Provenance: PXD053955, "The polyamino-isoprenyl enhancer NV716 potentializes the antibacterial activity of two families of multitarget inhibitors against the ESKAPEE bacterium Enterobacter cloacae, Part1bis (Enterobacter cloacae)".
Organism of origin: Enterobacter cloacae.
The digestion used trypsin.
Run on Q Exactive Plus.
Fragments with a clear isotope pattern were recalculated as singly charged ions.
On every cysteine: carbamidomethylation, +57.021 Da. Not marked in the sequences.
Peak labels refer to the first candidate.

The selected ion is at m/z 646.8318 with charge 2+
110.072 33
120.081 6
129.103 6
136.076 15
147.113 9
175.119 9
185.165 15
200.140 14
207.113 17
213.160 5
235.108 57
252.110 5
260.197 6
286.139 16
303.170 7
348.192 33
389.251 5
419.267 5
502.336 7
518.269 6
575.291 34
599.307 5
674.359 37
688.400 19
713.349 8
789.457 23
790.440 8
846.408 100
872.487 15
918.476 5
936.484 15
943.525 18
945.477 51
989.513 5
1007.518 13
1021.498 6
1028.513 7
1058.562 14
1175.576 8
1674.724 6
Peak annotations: 136.076: immonium Y; 175.119: y1+; 185.165: internal LV-CO; 207.113: a2+; 213.160: internal LV; 235.108: b2+; 348.192: b3+; 518.269: y5+; 575.291: y6+; 674.359: y7+; 846.408: y9+; 945.477: y10+; 1058.562: y11+
Sequence: YALVGDVGGTNAR (prob. 99%)
Theoretical neutral mass: 1291.6521 Da | Mass error: -2.3 ppm | Matched intensity: 58% | Observed mass: 1291.649 Da | Order not fixed by the main ion series: Y1-A2, G5-D6, G9-A12